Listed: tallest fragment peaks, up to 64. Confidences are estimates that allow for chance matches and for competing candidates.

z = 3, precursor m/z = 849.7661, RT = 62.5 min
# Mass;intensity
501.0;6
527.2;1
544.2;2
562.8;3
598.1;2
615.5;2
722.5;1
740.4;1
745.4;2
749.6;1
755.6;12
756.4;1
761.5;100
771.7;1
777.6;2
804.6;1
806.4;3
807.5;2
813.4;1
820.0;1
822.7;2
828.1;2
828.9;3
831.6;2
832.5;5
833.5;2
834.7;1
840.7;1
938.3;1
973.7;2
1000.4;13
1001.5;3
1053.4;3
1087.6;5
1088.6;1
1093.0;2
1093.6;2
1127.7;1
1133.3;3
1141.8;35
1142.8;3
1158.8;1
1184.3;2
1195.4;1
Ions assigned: y23(3+) at 761.5, y23(2+) at 1141.8, y9 at 1000.4, y23-H2O(3+) at 755.6, y9(2+) at 501.0, y7 at 832.5, y10 at 1087.6, y9+i at 1001.5, y24(3+) at 806.4, y12(2+) at 615.5, y19(2+) at 973.7, y10+i at 1088.6
Rank 1: MK[Label:13C(6)]PPAAC[Carbamidomethyl]AGDVVDAASPASTVNHLR[Label:13C(6)]
Estimated confidence: near certain, 99%
Other possibilities: none close
PTMs: a heavy SILAC label on K2, carbamidomethylation on C7 and a heavy SILAC label on R25
Formula: C94[13C]12H175N33O35S2
Monoisotopic mass: 2546.2772 Da
Share of listed intensity explained: 77%
Bond coverage: 7 of 24
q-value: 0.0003

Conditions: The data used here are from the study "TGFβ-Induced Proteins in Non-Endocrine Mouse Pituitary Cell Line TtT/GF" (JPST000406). Biological source: Mus musculus. Proteolytic enzyme: trypsin. Which instrument? LTQ Orbitrap. MS2 resolution: low (0.5 m/z tolerance).